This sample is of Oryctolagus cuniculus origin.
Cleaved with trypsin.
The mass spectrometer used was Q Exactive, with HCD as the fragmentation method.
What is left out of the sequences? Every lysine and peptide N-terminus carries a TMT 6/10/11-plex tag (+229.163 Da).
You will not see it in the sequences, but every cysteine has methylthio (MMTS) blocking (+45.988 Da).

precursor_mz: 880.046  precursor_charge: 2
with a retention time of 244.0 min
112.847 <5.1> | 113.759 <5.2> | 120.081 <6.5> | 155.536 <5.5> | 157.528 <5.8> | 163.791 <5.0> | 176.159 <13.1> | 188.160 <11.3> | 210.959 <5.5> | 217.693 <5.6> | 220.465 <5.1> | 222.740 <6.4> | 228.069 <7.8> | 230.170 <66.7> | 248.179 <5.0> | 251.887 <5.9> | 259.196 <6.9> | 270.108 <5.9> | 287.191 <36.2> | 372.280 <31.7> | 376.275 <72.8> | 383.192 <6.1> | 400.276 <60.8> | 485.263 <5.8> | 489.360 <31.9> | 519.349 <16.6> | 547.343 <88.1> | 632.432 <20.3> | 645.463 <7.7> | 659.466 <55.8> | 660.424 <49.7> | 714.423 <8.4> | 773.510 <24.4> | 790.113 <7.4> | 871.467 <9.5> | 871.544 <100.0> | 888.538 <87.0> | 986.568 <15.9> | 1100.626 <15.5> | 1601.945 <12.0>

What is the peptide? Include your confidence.
GLFIIDPN[+0.9840]GIIK - high, 99%

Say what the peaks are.
120.081 immonium F | 230.170 tag ion | 259.196 a1 | 270.108 int(PN[+0.9840]G) | 287.191 b1 | 372.280 a2 | 376.275 y1 | 383.192 int(PN[+0.9840]GI) | 400.276 b2 | 489.360 y2 | 519.349 a3 | 547.343 b3 | 632.432 a4 | 659.466 y4 | 660.424 b4 | 773.510 b5 | 871.544 y6 | 888.538 b6 | 986.568 y7 | 1100.626 b8

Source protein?
Thioredoxin-dependent peroxide reductase, mitochondrial (PRDX3, A0A5F9C1C3), residues 207 to 218.